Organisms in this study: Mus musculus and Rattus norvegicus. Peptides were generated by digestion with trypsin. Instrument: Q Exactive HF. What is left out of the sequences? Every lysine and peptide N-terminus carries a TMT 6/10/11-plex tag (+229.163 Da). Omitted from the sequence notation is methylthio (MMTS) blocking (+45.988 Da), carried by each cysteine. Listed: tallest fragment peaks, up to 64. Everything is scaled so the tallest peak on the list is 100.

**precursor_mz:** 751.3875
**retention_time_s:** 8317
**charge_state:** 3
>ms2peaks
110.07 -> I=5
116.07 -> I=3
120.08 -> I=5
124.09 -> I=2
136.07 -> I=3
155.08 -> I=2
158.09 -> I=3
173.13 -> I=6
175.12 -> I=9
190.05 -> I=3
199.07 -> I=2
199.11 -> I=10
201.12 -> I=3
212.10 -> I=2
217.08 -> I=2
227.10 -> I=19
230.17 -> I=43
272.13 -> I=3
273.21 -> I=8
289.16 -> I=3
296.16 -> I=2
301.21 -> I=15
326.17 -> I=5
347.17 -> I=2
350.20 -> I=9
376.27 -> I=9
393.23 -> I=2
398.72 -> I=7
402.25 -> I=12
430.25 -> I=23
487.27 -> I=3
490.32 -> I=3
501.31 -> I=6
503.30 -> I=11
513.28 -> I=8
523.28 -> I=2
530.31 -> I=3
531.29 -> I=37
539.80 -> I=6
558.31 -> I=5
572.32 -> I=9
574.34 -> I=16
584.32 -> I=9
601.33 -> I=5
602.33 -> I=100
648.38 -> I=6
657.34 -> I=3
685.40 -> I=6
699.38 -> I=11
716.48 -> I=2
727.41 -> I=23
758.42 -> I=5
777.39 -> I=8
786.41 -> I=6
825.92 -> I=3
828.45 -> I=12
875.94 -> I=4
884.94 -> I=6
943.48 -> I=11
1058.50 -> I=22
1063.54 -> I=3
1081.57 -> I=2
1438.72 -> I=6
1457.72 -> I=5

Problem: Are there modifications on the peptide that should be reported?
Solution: Negative.

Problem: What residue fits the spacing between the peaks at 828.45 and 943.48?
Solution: The match is aspartate (D): gap 115.03, residue mass 115.03.

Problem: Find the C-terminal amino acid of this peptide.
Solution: R, arginine.

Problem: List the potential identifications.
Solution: AETAPPPTSIDDTPEVLNR
Confidence: 0.99

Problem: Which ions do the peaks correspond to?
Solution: 158.09 y1-17; 173.13 int SI-28; 175.12 y1; 199.07 int DT-18; 199.11 int PT; 201.12 int SI; 217.08 int DT; 227.10 int PE; 230.17 tag ion; 272.13 y2-17; 273.21 a1; 289.16 y2; 296.16 int PPT; 301.21 b1; 326.17 int PEV; 402.25 a2; 430.25 b2; 501.31 y4; 503.30 a3; 513.28 b3-18; 531.29 b3; 574.34 a4; 584.32 b4-18; 602.33 b4; 699.38 b5; 727.41 y6; 777.39 y14^2+; 825.92 y15^2+; 828.45 y7; 943.48 y8; 1058.50 y9; 1081.57 b9; 1438.72 y13-18

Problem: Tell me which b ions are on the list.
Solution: b1, b2, b3, b4, b5 and b9.

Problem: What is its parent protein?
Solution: Phosphatidate cytidylyltransferase 2 (Cds2, Q91XU8, Rattus norvegicus), residues 38 to 56.